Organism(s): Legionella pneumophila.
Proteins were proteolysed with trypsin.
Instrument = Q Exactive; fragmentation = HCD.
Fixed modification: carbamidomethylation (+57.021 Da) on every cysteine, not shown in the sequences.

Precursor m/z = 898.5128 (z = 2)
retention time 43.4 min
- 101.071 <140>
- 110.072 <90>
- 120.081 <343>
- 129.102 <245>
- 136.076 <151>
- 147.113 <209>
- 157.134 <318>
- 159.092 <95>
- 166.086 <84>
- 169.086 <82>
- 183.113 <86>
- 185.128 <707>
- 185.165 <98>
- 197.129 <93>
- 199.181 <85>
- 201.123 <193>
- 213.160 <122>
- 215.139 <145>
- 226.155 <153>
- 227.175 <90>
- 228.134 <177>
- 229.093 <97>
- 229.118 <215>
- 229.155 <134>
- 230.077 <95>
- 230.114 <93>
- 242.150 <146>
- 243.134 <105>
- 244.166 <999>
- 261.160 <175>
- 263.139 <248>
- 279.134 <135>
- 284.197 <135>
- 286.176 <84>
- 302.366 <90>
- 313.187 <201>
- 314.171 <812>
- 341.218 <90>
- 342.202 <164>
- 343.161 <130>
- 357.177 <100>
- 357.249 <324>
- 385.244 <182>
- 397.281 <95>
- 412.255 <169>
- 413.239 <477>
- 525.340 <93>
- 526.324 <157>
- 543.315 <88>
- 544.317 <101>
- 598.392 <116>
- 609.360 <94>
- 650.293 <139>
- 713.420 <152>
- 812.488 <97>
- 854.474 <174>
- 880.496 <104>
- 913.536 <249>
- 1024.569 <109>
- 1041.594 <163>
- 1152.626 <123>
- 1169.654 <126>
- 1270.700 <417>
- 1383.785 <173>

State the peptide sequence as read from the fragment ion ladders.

The neutral mass calculated from the precursor m/z 898.5128 and charge 2+ is 1795.011 Da.

y series, reading in from the C-terminus, initial value water plus a proton (19.018):
y1 147.113: +128.095 = K
y2 244.166: +97.053 = P
y3 357.249: +113.083 = L/I
y5 598.392: +241.143 = a gap that may be L/I + Q (this step gives no order)
y6 713.420: +115.028 = D
y7 812.488: +99.068 = V
y8 913.536: +101.048 = T
y9 1041.594: +128.058 = Q
y10 1169.654: +128.060 = Q
y11 1270.700: +101.046 = T
y12 1383.785: +113.085 = L/I
MH+ - last y ion: 412.23 = residues left unassigned

b series, reading in from the N-terminus, initial value a proton (1.007):
b2 185.128: +184.121 = a gap that may be A + L/I (this step gives no order)
b3 314.171: +129.043 = E
b4 413.239: +99.068 = V
b5 526.324: +113.085 = L/I

What the steps support is [gap 184.121]EVLTQQTVD[gap 241.143]LPK; they leave the rest open. Mass does not tell L from I, so L stands for either.

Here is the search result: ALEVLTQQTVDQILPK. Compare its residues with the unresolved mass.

- AL: calculated 184.121, observed 184.121
- QI: calculated 241.143, observed 241.143
The whole peptide comes to 1795.009 Da, against 1795.011 measured.

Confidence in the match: 99%
Annotation:
147.113: y1
244.166: y2
357.249: y3
598.392: y5
713.420: y6
812.488: y7
913.536: y8
1041.594: y9
1169.654: y10
1270.700: y11
1383.785: y12
185.128: b2
314.171: b3
413.239: b4
526.324: b5
129.102: y1-H2O
226.155: y2-H2O
1024.569: y9-NH3
1152.626: y10-NH3
854.474: y15-NH3++
609.360: b6-H2O
157.134: a2
286.176: a3
385.244: a4
183.113: internal-TV-H2O
185.165: internal-VL-CO
197.129: internal-LT-H2O
199.181: internal-IL-CO
201.123: internal-TV
213.160: internal-VL
215.139: internal-LT
227.175: internal-IL
229.118: internal-EV
230.114: internal-TQ
242.150: internal-QI
243.134: internal-LE
342.202: internal-LEV
343.161: internal-VDQ
357.177: internal-DQI
101.071: Imm-Q